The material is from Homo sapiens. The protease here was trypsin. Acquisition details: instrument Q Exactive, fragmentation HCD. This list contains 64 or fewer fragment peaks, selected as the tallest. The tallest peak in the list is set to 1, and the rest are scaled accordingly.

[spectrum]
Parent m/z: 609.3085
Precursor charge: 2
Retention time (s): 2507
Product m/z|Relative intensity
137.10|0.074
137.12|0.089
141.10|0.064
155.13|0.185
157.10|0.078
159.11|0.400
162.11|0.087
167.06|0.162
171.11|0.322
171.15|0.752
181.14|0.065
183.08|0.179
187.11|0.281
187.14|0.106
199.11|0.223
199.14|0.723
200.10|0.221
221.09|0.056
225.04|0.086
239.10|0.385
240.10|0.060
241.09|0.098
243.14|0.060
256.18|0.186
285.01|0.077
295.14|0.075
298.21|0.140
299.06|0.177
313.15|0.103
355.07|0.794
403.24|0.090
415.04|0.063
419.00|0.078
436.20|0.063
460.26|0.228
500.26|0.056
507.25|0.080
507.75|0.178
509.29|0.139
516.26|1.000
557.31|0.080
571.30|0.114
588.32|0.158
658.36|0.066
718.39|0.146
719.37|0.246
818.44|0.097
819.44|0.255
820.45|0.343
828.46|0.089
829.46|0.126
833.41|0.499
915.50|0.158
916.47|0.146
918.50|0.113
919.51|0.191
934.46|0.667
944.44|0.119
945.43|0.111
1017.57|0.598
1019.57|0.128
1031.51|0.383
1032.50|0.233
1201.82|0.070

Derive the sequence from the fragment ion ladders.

With m/z 609.3085 and charge 2+, the precursor has a neutral mass of 1216.602 Da.

y-ion series, C-terminus onward, starting at 19.018 (water plus a proton):
y1 155.13: +136.11 = K(+8.01)
y2 256.18: +101.05 = T
y3 403.24: +147.06 = F
y4 460.26: +57.02 = G
y5 588.32: +128.06 = Q
y6 719.37: +131.05 = M
y7 833.41: +114.04 = N
y8 934.46: +101.05 = T
y9 1031.51: +97.05 = P
Spacing between the final y ion and MH+: 186.10 = a gap that may be S + V (this step gives no order)

These singly charged ions give only part of the sequence: <gap 186.10>PTNMQGFTK[Label:13C(6)15N(2)].

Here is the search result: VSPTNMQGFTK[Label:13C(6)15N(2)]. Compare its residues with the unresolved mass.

186.10: VS, 186.100 by calculation
Whole peptide: calculated 1216.600 Da, measured 1216.602.

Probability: 99%
Fragment ions: y_9 2+ at 516.26 | y_8 at 934.46 | y_7 at 833.41 | a_2 at 159.11 | y_9 at 1031.51 | b_2 at 187.11 | y_6 at 719.37 | y_4 at 460.26 | y_2 at 256.18 | y_1 at 155.13 | y_9-NH3 2+ at 507.75 | y_5 at 588.32 | b_9-H2O at 944.44 | y_5-NH3 at 571.30 | b_9-NH3 at 945.43 | int PTN at 313.15 | y_3 at 403.24 | y_1-H2O at 137.12 | y_9-H2O 2+ at 507.25 | int PTN-H2O at 295.14